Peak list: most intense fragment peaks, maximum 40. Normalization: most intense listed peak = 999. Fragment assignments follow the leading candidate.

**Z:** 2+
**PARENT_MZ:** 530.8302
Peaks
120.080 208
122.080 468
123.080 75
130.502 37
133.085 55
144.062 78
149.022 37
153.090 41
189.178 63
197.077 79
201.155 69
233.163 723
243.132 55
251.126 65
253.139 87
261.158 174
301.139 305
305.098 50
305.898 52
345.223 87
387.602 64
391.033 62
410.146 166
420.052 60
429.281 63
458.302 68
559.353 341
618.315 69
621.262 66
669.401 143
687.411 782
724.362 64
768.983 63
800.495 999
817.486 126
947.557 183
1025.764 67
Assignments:
- imm. F, 120.080
- a2, 233.163
- b2, 261.158
- y3, 345.223
- y4, 458.302
- y5, 559.353
- y6-H2O, 669.401
- y6, 687.411
- y7, 800.495
- y8, 947.557
First choice: IFIQTLIGR
Confidence: confident
Other candidates: n/a
Mods: none | Calculated monoisotopic mass: 1059.6441 Da | Precursor mass error: +1.7 ppm | Share of listed intensity explained: 60% | Backbone bonds with an ion: 6 of 8 | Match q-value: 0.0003 | Residues whose order the peaks leave open: I7-R9

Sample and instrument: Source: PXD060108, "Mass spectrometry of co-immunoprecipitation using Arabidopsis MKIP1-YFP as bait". Derived from Arabidopsis thaliana. Experimental condition: strain: Col-0; extract: anti-YFP co-immunoprecipitate. Enzymatic digestion was performed using trypsin. MS/MS acquired on Q Exactive. These are deconvoluted peaks, so an ion of higher charge, the precursor included, can appear at its 1+ m/z.